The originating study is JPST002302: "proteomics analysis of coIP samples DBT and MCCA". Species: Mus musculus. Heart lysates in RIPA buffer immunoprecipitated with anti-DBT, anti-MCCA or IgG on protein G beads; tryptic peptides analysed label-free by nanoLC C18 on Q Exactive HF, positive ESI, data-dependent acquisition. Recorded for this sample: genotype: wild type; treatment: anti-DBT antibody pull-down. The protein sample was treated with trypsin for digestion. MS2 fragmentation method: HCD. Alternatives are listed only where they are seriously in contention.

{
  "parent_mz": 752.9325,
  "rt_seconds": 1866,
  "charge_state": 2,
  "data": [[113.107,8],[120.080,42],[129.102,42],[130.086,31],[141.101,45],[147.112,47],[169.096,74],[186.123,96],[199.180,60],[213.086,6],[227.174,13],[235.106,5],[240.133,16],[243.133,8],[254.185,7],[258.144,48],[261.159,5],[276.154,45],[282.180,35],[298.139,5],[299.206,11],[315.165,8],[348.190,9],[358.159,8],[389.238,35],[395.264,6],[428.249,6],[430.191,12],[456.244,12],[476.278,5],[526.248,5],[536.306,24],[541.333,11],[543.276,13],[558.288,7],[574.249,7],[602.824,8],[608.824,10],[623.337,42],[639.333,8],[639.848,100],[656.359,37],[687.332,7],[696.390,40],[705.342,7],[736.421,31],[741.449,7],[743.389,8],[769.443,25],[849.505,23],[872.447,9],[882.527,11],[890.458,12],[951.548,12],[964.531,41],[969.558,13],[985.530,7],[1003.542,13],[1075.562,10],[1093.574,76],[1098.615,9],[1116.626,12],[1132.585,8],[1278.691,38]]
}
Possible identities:
- ILK[+57.0215]EDILSFLEK (likely, 75%)
Neutral mass: 1503.850 Da
Peak identities:
  120.080 F immonium
  129.102 y1-H2O
  130.086 y1-NH3
  147.112 y1
  199.180 a2
  227.174 b2
  235.106 internal-SF
  243.133 internal-LE
  258.144 y2-H2O
  261.159 internal-FL
  276.154 y2
  299.206 internal-LK[+57.0215]
  315.165 internal-K[+57.0215]E
  348.190 internal-LSF
  358.159 internal-EDI
  389.238 y3
  395.264 b3-NH3
  428.249 internal-LK[+57.0215]E
  430.191 internal-K[+57.0215]ED
  476.278 b8-H2O++
  536.306 y4
  541.333 b4
  543.276 internal-LK[+57.0215]ED
  623.337 y5
  639.333 b5-NH3
  639.848 y10++
  656.359 b5
  696.390 y11++
  736.421 y6
  741.449 a6
  769.443 b6
  849.505 y7
  882.527 b7
  951.548 b8-H2O
  964.531 y8
  969.558 b8
  1075.562 y9-H2O
  1093.574 y9
  1098.615 b9-H2O
  1116.626 b9
  1278.691 y10